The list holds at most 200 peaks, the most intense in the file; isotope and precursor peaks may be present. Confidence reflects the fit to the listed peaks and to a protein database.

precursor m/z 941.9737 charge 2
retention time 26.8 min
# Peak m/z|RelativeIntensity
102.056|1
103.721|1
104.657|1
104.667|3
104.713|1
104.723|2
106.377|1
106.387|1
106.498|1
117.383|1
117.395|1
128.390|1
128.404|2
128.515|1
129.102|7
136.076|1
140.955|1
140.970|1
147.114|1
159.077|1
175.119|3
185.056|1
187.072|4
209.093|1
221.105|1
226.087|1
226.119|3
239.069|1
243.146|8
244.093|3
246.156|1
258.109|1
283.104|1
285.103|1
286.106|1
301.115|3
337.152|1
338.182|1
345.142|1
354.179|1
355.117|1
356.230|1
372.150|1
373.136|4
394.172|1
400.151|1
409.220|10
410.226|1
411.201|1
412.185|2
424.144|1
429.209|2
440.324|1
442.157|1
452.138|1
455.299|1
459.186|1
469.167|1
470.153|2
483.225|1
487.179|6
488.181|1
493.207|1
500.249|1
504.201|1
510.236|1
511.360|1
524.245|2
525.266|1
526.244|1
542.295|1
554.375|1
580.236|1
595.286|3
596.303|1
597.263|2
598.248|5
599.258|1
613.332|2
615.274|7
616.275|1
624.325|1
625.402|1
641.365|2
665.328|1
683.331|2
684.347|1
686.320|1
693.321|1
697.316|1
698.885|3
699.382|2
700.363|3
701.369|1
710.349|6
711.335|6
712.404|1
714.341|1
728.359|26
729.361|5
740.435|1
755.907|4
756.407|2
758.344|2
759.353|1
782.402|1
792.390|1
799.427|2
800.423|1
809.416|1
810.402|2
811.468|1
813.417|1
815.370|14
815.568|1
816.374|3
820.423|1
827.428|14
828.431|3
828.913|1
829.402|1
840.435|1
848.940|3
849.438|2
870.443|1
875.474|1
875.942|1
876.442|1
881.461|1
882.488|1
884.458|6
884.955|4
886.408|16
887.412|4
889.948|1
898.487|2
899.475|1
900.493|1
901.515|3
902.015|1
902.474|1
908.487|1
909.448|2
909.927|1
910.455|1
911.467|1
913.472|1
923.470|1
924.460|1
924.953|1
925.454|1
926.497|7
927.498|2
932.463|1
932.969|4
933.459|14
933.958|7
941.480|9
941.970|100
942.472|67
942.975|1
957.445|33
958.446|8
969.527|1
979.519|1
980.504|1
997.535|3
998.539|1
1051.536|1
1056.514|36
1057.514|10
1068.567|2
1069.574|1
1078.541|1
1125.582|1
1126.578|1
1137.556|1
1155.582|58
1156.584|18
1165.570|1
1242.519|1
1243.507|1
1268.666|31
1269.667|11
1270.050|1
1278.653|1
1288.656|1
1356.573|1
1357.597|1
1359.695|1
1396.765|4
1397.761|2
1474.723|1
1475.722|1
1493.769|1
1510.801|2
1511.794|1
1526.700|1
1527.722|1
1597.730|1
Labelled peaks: y1 +R at 175.12, y2 +Y at 338.18, y3 +A at 409.22, y4 +D at 524.25, y5 +A at 595.29, y6 +Y at 758.34, y7 +G at 815.37, y8 +A at 886.41, y9 +A at 957.45, y10 +V at 1056.51, y11 +V at 1155.58, y12 +I at 1268.67, y13 +K at 1396.77, y13^2 at 698.89, y14 +N at 1510.80, y14^2 at 755.91, y15^2 +E at 820.42, y16^2 +G at 848.94, y17^2 +A at 884.46, b2 +DA at 187.07, b3 +G at 244.09, b4 +E at 373.14, b5 +N at 487.18, b6 +K at 615.27, b7 +I at 728.36, b8 +V at 827.43, b9 +V at 926.50, b10 +A at 997.54, b11 +A at 1068.57, b13 +GY at 1288.66, b14 +A at 1359.70, b15 +D at 1474.72, y14-NH3 at 1493.77, y17-NH3^2 at 875.94, b5-H2O at 469.17, b5-NH3 at 470.15, b6-H2O at 597.26, b6-NH3 at 598.25, b7-H2O at 710.35, b7-NH3 at 711.34, b8-H2O at 809.42, b8-NH3 at 810.40, b9-H2O at 908.49, b10-H2O at 979.52, b10-NH3 at 980.50, b11-NH3 at 1051.54, a2 at 159.08, a4 at 345.14, a5 at 459.19, a7 at 700.36, p-H2O^2 at 932.97, p-NH3^2 at 933.46, p^2 at 941.97, int. NK at 243.15, int. AGE at 258.11, int. GEN-H2O at 283.10, int. GEN at 301.12, int. NKI at 356.23, int. AGEN at 372.15, int. GENK at 429.21, int. KIVV at 440.32, int. NKIV at 455.30, imm E at 102.06, imm Y at 136.08, y3 isotope at 410.23, b5 isotope at 488.18, b6 isotope at 616.28, y13^2 isotope at 699.38, a7 isotope at 701.37, b7 isotope at 729.36, y14^2 isotope at 756.41, y6 isotope at 759.35, y7 isotope at 816.37, b8 isotope at 828.43, y16^2 isotope at 849.44, y17-NH3^2 isotope at 876.44, y17^2 isotope at 884.96, y8 isotope at 887.41, b9 isotope at 927.50, p-NH3^2 isotope at 933.96, p^2 isotope at 942.47, p^2 2nd isotope at 942.98, y9 isotope at 958.45, b10 isotope at 998.54, y10 isotope at 1057.51, b11 isotope at 1069.57, y11 isotope at 1156.58, y12 isotope at 1269.67, y13 isotope at 1397.76, b15 isotope at 1475.72, y14 isotope at 1511.79
Putative peptide: DAGENKIVVAAGYADAYR
Est. probability: 0.99
Next best: none in contention
Mods: none
Monoisotopic mass: 1881.9221 Da
Intensity explained: 86%
Bonds covered: 17 of 17
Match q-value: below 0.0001
Protein: (5-formylfuran-3-yl)methyl phosphate synthase (mfnB, Q6LZC1)
Protein positions: 110-127
Species: Methanococcus maripaludis
Residues whose order the peaks leave open: none

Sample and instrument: The study's record names Nitratidesulfovibrio vulgaris str. Hildenborough and Methanococcus maripaludis S2. Recorded for this sample: treatment: monoculture; material: whole cells; medium: CCMA medium, anaerobic, 37 °C; time: stationary phase. Proteins were subjected to digestion with trypsin. MS2 spectra: HCD, acquired on Orbitrap Exploris 480.